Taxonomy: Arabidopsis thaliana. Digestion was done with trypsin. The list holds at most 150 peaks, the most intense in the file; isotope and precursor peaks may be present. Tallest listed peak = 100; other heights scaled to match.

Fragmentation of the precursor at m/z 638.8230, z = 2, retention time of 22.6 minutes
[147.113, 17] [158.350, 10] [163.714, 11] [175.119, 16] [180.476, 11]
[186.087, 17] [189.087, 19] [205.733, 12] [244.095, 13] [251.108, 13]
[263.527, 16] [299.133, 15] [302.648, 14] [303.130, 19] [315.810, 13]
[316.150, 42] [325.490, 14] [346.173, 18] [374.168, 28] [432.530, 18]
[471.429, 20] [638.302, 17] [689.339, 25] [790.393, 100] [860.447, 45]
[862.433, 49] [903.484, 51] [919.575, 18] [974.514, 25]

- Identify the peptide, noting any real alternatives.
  {"TSNAITLNEADK": "99%"}

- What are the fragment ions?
  - y1, 147.113
- y6, 689.339
- y7, 790.393
- y8, 903.484
- y9, 974.514
- b2, 189.087
- b3, 303.130
- b4, 374.168
- y3-NH3, 316.150
- a4, 346.173
- NA internal, 186.087
- NE internal, 244.095

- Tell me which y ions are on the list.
  y1, y6, y7, y8 and y9.

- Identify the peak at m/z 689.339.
  m/z 689.339 is assigned as y6, that is, the last 6 residues (LNEADK), charge 1+.

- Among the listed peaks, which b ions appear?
  b2, b3 and b4.

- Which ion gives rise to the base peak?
  That peak, m/z 790.393, is y7: the last 7 residues (TLNEADK), charge 1+.